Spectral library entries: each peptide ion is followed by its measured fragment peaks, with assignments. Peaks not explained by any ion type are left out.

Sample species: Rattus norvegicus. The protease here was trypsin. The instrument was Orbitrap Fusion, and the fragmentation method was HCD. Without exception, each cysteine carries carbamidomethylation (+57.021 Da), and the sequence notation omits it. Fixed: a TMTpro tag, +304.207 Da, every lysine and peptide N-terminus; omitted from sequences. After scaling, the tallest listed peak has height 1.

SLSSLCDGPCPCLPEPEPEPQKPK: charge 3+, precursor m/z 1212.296
```text
199.108 0.202 = internal PE-CO
227.103 0.472 = internal PE
230.096 0.237 = internal PC-CO
258.090 0.664 = internal PC
305.214 0.369 = whole tag
371.174 0.284 = internal PCL
392.247 0.219 = b1+
451.320 0.627 = y1+
453.198 0.145 = internal PEPE
505.330 0.146 = b2+
548.372 1.000 = y2+
592.361 0.244 = b3+
603.396 0.695 = y5++
658.420 0.269 = internal PQK
661.384 0.196 = b4-H2O+
679.395 0.260 = b4+
716.443 0.706 = y7++
774.468 0.209 = b5-H2O+
792.478 0.636 = b5+
829.491 0.381 = y9++
942.540 0.161 = y11++
952.507 0.350 = b6+
1067.535 0.745 = b7+
1124.555 0.419 = b8+
1205.783 0.513 = y5+
1381.636 0.276 = b10+
1431.880 0.192 = y7+
```
Certainty: 99%

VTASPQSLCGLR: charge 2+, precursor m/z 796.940
```text
158.092 0.120 = y1-NH3+
175.119 0.520 = y1+
226.118 0.200 = internal PQ
295.140 0.168 = internal SPQ-H2O
305.214 0.436 = whole tag
313.150 0.173 = internal SPQ
331.143 0.139 = internal LCG
345.224 0.171 = y3+
376.288 0.616 = a1+
404.283 0.971 = b1+
488.228 0.177 = y4-NH3+
505.255 0.150 = y4+
505.330 0.265 = b2+
576.367 0.306 = b3+
645.388 0.122 = b4-H2O+
663.399 0.671 = b4+
705.371 0.144 = y6+
787.935 0.104 = precursor-H2O++
888.510 0.106 = b6+
913.455 0.172 = y8-NH3+
930.482 0.537 = y8+
975.542 0.110 = b7+
1017.513 0.344 = y9+
1088.550 0.340 = y10+
1189.598 1.000 = y11+
```
Certainty: 99%

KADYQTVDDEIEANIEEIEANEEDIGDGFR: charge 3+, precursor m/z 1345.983
```text
175.119 0.212 = y1+
305.214 0.109 = whole tag
379.209 0.942 = y3+
462.294 0.400 = b3++
551.257 0.163 = y5+
607.854 0.244 = b5++
649.373 0.157 = b6-H2O++
658.378 0.420 = b6++
664.341 0.437 = y6+
698.907 0.099 = b7-H2O++
707.913 0.181 = b7++
737.514 0.097 = b1+
765.426 0.236 = b8++
765.926 0.304 = b8++ isotope
779.367 0.085 = y7+
822.939 0.537 = b9++
878.455 0.075 = b10-H2O++
887.460 0.754 = b10++
887.961 1.000 = b10++ isotope
923.577 0.174 = b3+
944.003 0.203 = b11++
944.503 0.363 = b11++ isotope
1008.522 0.296 = b12++
1037.452 0.077 = y9+
1044.038 0.115 = b13++
1044.544 0.237 = b13++ isotope
1101.064 0.077 = b14++
1101.566 0.151 = b14++ isotope
1151.494 0.175 = y10+
1222.529 0.149 = y11+
1351.577 0.149 = y12+
1352.574 0.165 = y12+ isotope
```
Certainty: 99%

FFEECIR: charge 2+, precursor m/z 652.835
```text
120.081 0.315 = imm F
158.092 0.142 = y1-NH3+
175.119 1.000 = y1+
271.176 0.143 = y2-NH3+
288.203 0.365 = y2+
305.214 0.319 = whole tag
431.207 0.170 = y3-NH3+
448.233 0.418 = y3+
452.283 0.275 = b1+
577.276 0.549 = y4+
599.351 0.274 = b2+
728.394 0.358 = b3+
853.386 0.173 = y6+
857.436 0.321 = b4+
1017.466 0.164 = b5+
```
Certainty: 99%

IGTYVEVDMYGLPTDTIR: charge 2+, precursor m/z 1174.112
```text
136.076 0.119 = imm Y
175.119 0.573 = y1+
305.214 0.733 = whole tag
389.251 0.819 = y3+
390.304 0.544 = a1+
418.299 1.000 = b1+
475.320 0.210 = b2+
548.373 0.191 = a3+
576.368 0.292 = b3+
685.351 0.127 = y6-NH3+
702.378 0.365 = y6+
739.431 0.347 = b4+
838.498 0.217 = b5+
872.482 0.163 = y8+
967.540 0.162 = b6+
1166.586 0.463 = y10+
1167.589 0.538 = y10+ isotope
1181.635 0.147 = b8+
1182.640 0.182 = b8+ isotope
```
Certainty: 99%